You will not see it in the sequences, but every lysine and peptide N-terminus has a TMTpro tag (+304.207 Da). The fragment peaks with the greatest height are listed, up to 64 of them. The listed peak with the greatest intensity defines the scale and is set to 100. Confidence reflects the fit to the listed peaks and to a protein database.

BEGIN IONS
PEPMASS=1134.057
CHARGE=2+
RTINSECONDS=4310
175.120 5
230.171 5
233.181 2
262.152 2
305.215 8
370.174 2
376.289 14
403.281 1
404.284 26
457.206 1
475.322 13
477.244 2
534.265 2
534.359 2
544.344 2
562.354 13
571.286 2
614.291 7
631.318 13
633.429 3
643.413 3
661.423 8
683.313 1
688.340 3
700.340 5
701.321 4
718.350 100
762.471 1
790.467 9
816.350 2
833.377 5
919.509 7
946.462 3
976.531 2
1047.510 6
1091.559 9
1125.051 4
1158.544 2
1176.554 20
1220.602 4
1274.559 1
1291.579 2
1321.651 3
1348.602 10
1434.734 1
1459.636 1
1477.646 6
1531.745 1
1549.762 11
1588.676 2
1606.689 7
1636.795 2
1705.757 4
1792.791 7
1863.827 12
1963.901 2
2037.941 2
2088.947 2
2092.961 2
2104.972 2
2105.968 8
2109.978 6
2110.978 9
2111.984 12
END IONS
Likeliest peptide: VASVEEGDETLDSPGSQSR
Confidence: confident, 99%
Alternative assignments: none in contention
Chemical formula: C86[13C]7H152N24[15N]2O39; Calculated monoisotopic mass: 2266.0886 Da; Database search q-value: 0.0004; Species: Mus musculus
Marked peaks:
* 175.120 = y1
* 262.152 = y2
* 305.215 = cleaved tag
* 370.174 = internal-PGSQ
* 376.289 = a1
* 404.284 = b1
* 457.206 = internal-PGSQS
* 475.322 = b2
* 477.244 = y4
* 534.265 = y5
* 534.359 = a3
* 544.344 = b3-H2O
* 562.354 = b3
* 614.291 = y6-NH3
* 631.318 = y6
* 633.429 = a4
* 643.413 = b4-H2O
* 661.423 = b4
* 700.340 = y7-H2O
* 701.321 = y7-NH3
* 718.350 = y7
* 762.471 = a5
* 790.467 = b5
* 816.350 = y8-NH3
* 833.377 = y8
* 919.509 = b6
* 946.462 = y9
* 976.531 = b7
* 1047.510 = y10
* 1091.559 = b8
* 1125.051 = p-H2O++
* 1158.544 = y11-H2O
* 1176.554 = y11
* 1220.602 = b9
* 1274.559 = y12-NH3
* 1291.579 = y12
* 1321.651 = b10
* 1348.602 = y13
* 1434.734 = b11
* 1459.636 = y14-H2O
* 1477.646 = y14
* 1531.745 = b12-H2O
* 1549.762 = b12
* 1588.676 = y15-H2O
* 1606.689 = y15
* 1636.795 = b13
* 1705.757 = y16
* 1792.791 = y17
* 1863.827 = y18

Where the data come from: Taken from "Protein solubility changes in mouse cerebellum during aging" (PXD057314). The sample was prepared from Mus musculus. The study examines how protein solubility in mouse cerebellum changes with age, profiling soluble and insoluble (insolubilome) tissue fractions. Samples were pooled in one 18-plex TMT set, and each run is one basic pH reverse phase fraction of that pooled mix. The proteins underwent trypsin digestion. The spectra come from Orbitrap Exploris 480, and fragmentation was by HCD.